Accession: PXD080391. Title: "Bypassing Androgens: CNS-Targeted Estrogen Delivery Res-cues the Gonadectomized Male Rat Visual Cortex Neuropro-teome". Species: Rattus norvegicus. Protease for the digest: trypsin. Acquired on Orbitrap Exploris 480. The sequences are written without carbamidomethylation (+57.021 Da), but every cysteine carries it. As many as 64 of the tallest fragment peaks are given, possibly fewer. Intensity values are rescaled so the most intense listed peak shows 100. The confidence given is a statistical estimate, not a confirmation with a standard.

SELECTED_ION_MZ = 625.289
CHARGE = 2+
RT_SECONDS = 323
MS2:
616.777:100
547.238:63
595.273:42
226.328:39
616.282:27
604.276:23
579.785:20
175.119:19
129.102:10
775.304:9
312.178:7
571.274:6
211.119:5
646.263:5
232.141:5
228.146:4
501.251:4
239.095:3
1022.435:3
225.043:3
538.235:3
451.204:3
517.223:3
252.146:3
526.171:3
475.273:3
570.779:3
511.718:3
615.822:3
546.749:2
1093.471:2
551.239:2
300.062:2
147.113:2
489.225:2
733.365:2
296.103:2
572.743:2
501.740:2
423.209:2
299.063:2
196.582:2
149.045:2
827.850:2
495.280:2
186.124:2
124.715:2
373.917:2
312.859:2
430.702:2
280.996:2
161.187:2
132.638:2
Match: ARCEEESRGR
Confidence: secure
Molecular formula: C46H80N20O19S | Bond coverage: 6 of 9 | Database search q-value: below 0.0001 | Source protein: Alpha-internexin (Ina, P23565) | Organism: Rattus norvegicus | Measured neutral mass: 1248.563 Da | Order not shown by the fragments: A1-R2, C3-E4, S7-R8
Interpreted peaks:
- prec-17^2, 616.78
- prec-18^2, 616.28
- y1, 175.12
- b6, 775.30
- b2-17, 211.12
- b5, 646.26
- y2, 232.14
- b2, 228.15
- y8, 1022.44
- b9^2, 538.24
- b4, 517.22
- y4, 475.27
- y8^2, 511.72
- a4, 489.23
- y6, 733.37